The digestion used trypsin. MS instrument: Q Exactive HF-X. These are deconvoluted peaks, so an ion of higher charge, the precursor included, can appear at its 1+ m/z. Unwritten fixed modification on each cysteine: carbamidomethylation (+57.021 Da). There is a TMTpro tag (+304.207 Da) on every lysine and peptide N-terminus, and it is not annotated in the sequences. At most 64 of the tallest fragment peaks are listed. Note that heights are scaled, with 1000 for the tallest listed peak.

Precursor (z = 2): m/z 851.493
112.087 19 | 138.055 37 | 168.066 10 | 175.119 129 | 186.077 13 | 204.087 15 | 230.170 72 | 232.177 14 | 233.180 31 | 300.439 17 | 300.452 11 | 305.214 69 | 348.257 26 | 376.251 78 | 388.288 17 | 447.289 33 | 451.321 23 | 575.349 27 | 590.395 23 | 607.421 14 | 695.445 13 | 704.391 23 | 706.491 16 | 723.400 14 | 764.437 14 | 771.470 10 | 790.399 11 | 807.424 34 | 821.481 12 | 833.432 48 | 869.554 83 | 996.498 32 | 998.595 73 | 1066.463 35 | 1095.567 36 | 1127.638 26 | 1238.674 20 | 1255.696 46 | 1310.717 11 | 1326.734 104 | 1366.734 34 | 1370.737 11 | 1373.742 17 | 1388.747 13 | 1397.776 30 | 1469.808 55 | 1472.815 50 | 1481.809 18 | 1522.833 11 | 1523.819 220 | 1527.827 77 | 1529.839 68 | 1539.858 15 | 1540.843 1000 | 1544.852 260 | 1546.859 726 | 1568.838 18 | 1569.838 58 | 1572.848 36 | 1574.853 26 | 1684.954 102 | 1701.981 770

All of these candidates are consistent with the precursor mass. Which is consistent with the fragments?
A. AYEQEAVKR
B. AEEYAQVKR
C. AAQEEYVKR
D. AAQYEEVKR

Pick C, AAQEEYVKR. Counting the matched b and y ions gives 8 for A, 8 for B, 16 for C and 12 for D.

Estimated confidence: near certain, 99%
Matched peaks: 175.119 y1, 607.421 y2, 706.491 y3, 869.554 y4, 998.595 y5, 1127.638 y6, 1255.696 y7, 1326.734 y8, 376.251 b1, 447.289 b2, 575.349 b3, 704.391 b4, 833.432 b5, 996.498 b6, 1095.567 b7, 764.437 b8(2+), 590.395 y2-17, 1238.674 y7-17, 348.257 a1, 1701.981 p, 112.087 Imm-R-17, 305.214 tag ion